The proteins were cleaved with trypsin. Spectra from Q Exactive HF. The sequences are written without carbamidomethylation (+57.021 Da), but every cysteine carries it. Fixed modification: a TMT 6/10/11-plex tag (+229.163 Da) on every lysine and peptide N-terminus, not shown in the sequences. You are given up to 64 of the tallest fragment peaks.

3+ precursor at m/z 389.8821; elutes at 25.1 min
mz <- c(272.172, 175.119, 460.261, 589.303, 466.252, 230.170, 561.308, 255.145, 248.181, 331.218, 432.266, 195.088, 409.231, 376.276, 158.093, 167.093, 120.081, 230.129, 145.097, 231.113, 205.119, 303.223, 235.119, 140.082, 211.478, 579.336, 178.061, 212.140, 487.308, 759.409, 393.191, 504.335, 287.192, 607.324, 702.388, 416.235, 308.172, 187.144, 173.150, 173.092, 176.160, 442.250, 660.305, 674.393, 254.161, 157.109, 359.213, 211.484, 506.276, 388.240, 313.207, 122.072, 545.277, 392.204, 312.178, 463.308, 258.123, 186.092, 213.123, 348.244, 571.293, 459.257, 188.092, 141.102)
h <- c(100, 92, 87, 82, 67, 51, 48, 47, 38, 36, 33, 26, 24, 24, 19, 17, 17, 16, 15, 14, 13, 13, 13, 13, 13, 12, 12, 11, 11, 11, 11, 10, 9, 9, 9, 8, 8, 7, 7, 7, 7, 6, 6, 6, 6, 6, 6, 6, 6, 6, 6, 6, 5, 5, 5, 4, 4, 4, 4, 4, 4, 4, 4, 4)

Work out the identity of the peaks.
y1 +R (175.12), y2 +P (272.17), y3 +H (409.23), y3 2+ (205.12), y4 +G (466.25), y5 +L (579.34), b1 +T (331.22), b2 +E (460.26), b3 +E (589.30), b4 +L (702.39), b5 +G (759.41), y1-H2O (157.11), y1-NH3 (158.09), y2-H2O (254.16), y2-NH3 (255.15), y3-NH3 (392.20), b2-H2O (442.25), b3-H2O (571.29), a1 (303.22), a2 (432.27), a3 (561.31), a4 (674.39), int(GH-CO) (167.09), int(GH) (195.09), int(HP) (235.12), int(LGH) (308.17), tag ion (230.17)

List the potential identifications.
{"TEELGHPR": 0.99}